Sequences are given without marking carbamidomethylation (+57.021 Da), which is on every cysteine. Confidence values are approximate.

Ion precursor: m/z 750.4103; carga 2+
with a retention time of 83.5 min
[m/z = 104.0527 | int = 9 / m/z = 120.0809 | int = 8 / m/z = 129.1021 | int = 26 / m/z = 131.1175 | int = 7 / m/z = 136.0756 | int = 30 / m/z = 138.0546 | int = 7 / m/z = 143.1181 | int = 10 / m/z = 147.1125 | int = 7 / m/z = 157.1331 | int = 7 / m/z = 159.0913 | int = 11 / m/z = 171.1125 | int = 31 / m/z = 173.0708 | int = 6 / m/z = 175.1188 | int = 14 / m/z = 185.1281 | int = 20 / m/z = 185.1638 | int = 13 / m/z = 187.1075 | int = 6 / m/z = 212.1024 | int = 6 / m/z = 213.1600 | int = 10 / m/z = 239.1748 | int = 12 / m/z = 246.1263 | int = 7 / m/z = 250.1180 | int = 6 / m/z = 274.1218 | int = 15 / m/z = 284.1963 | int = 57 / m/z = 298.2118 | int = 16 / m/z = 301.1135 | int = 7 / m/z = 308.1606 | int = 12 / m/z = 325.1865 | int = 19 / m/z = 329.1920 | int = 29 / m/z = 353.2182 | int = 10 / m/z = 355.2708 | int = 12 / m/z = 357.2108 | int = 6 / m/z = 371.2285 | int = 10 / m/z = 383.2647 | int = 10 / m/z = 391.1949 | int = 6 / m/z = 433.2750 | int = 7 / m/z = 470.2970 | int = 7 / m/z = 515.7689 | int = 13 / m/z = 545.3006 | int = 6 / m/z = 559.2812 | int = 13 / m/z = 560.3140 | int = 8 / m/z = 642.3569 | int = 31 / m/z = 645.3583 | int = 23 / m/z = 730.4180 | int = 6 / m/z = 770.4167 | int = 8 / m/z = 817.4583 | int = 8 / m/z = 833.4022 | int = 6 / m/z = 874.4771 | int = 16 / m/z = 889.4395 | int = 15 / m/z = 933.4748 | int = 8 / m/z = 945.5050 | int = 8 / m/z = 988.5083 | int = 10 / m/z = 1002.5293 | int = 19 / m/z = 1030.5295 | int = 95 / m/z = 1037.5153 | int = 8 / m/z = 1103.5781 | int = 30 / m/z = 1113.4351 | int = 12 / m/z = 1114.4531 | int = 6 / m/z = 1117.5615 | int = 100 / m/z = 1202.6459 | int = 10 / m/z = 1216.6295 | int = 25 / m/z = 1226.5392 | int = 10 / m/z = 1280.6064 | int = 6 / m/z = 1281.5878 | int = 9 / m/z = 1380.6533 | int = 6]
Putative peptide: VALVSPYQPEIQR
Probability correct: 0.99
Error: -5.6 ppm
Backbone bonds with an ion: 9 of 12
Observed mass: 1498.806 Da
Stretches of unproven order: V1-A2, E10-Q12
Explained peaks:
y1 175.1188
y4 545.3006
y5 642.3569
y6 770.4167
y7 933.4748
y8 1030.5295
y8²⁺ 515.7689
y9 1117.5615
y9²⁺ 559.2812
y10 1216.6295
b2 171.1125
b3 284.1963
b4 383.2647
b5 470.2970
b7 730.4180
a2 143.1181
a4 355.2708
int. AL-CO 157.1331
int. AL 185.1281
int. LV-CO 185.1638
int. VS 187.1075
int. LV 213.1600
int. ALVS 371.2285
Imm-Y 136.0756

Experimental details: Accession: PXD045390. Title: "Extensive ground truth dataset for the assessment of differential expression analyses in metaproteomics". enzyme=trypsin. Acquisition details: instrument Orbitrap Exploris 480, fragmentation HCD.